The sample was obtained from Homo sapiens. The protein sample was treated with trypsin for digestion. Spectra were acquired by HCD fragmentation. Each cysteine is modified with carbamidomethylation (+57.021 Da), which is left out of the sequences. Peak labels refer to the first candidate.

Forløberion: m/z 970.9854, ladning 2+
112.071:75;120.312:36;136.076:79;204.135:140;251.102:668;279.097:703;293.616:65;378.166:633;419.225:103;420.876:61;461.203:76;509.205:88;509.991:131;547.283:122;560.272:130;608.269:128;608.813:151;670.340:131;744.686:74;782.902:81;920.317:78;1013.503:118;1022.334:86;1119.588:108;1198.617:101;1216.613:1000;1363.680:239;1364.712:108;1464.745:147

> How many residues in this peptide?
It contains 17 residues.

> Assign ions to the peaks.
imm Y: 136.08
y(2): 204.14
a(2): 251.10
b(2): 279.10
b(3): 378.17
y(4): 419.23
y(5): 547.28
b(5)-H2O: 560.27
y(11)++: 608.81
int PSKEEV: 670.34
y(11)-H2O: 1198.62
y(11): 1216.61
y(12): 1363.68
y(13): 1464.75

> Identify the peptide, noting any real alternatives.
DYVVTFPSKEEVQSQGK, 99%

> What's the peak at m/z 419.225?
The peak at m/z 419.225 belongs to y(4), i.e. the last 4 residues (SQGK), charge 1+.

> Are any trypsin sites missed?
1, located after K9.

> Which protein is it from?
DIS3-like exonuclease 1 (DIS3L, Q8TF46), residues 344 to 360.

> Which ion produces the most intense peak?
The peak at m/z 1216.613 comes from y(11), that is, the last 11 residues (PSKEEVQSQGK), charge 1+.